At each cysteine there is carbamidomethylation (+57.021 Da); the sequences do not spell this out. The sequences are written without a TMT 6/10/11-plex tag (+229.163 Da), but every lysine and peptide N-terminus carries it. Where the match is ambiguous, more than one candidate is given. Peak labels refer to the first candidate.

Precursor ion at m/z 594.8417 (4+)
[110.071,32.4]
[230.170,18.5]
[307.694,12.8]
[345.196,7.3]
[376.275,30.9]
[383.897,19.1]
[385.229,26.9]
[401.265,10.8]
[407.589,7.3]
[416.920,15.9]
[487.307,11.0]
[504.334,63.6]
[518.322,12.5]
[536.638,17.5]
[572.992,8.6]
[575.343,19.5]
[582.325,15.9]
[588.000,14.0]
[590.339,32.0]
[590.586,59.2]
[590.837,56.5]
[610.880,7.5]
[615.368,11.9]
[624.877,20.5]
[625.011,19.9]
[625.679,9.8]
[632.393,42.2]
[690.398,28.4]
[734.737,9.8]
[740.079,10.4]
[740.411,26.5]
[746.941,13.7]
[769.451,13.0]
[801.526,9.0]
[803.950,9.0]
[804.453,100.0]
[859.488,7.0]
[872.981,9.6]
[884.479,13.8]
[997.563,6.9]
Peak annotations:
376.275 → y1
504.334 → y2
632.393 → y3
769.451 → y4
385.229 → y4(2+)
884.479 → y5
997.563 → y6
345.196 → b1
801.526 → b3
401.265 → b3(2+)
518.322 → b5(2+)
575.343 → b6(2+)
383.897 → b6(3+)
624.877 → b7(2+)
416.920 → b7(3+)
690.398 → b8(2+)
746.941 → b9(2+)
804.453 → b10(2+)
536.638 → b10(3+)
872.981 → b11(2+)
582.325 → b11(3+)
625.011 → b12(3+)
487.307 → y2-NH3
615.368 → y3-NH3
590.339 → p-H2O(4+)
590.586 → p-NH3(4+)
110.071 → Imm-H
230.170 → tag ion
590.837 → p-NH3(4+)+i
Possible sequences: {"DVKPHNVMIDHQQK": "confident, 99%"}
Mods: only the fixed ones | Error: +1.0 ppm | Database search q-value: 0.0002 | Protein match: Casein kinase II subunit alpha' (CSNK2A2, P19784) | Residues: 157-170 | Measured neutral mass: 2375.338 Da | Stretches of unproven order: V2-K3, P4-H5

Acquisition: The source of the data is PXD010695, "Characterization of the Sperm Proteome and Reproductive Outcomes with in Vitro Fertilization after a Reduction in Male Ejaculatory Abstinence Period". The biological material was derived from Homo sapiens. The protease here was trypsin. Which instrument and fragmentation? Orbitrap Fusion and HCD.